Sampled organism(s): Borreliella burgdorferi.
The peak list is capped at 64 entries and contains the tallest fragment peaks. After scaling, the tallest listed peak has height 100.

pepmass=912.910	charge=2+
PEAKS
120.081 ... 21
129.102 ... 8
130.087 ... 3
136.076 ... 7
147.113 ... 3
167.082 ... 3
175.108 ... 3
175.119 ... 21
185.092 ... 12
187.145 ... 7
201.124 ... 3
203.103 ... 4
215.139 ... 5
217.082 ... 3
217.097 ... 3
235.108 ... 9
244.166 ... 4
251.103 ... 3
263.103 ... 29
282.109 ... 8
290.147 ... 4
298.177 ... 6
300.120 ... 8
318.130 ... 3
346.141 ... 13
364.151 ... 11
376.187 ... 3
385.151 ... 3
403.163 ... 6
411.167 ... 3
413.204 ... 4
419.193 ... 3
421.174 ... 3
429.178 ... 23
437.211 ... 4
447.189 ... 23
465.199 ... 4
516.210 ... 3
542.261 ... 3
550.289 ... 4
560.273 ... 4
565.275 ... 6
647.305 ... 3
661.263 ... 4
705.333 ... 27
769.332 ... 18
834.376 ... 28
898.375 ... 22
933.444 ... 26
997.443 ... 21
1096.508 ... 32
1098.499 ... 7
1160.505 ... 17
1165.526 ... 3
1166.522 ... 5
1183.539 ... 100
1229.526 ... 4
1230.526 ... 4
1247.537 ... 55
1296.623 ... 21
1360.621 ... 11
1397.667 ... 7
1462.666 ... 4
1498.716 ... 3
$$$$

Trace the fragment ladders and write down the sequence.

The precursor sits at m/z 912.910 with charge 2+, so the neutral mass is 1823.805 Da.

In the y series, reading runs from the C-terminus and begins at water plus a proton (19.018):
y1 175.119: +156.101 = R
y2 290.147: +115.028 = D
y3 437.211: +147.064 = F
y4 565.275: +128.064 = Q
y6 769.332: +204.057 = a gap that may be G + M(+15.99) (this step gives no order)
y7 898.375: +129.043 = E
y8 997.443: +99.068 = V
y9 1160.505: +163.062 = Y
y10 1247.537: +87.032 = S
y11 1360.621: +113.084 = L/I
Intact peptide (MH+) less the final y ion: 464.19 = a gap (residues unknown)

b-ion ladder, read starting at the N-terminus, from a single proton (1.007):
b2 263.103: +262.096 = a gap that may be D + F, or M + M (this step gives no order)
b3 364.151: +101.048 = T
b4 465.199: +101.048 = T

What the steps support is [262.096 Da]TTLSYVE[204.057 Da]QFDR; they leave the rest open. Each L may be isoleucine.

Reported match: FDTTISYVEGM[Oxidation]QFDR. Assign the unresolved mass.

Gap 262.096 -> FD (262.095)
Gap 204.057 -> GM[Oxidation] (204.057)
Peptide mass: 1823.804 Da (calculated).

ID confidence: firm, 99%
Annotation: y1 +R at 175.119, y2 +D at 290.147, y3 +F at 437.211, y4 +Q at 565.275, y6 +GM[Oxidation] at 769.332, y7 +E at 898.375, y8 +V at 997.443, y9 +Y at 1160.505, y10 +S at 1247.537, y11 +I at 1360.621, b2 +FD at 263.103, b3 +T at 364.151, b4 +T at 465.199, y6-CH4SO at 705.333, y7-CH4SO at 834.376, y8-CH4SO at 933.444, y9-CH4SO at 1096.508, y10-CH4SO at 1183.539, y10-H2O at 1229.526, y11-CH4SO at 1296.623, y12-CH4SO at 1397.667, y13-CH4SO at 1498.716, b3-H2O at 346.141, b4-H2O at 447.189, b5-H2O at 560.273, b6-H2O at 647.305, a2 at 235.108, TT-CO internal at 175.108, TT-H2O internal at 185.092, TI-CO internal at 187.145, IS internal at 201.124, TT internal at 203.103, TI internal at 215.139, DT internal at 217.082, SY internal at 251.103, DTT-H2O internal at 300.120, DTT internal at 318.130, imm. F at 120.081, imm. Y at 136.076, y10-H2O iso1 at 1230.526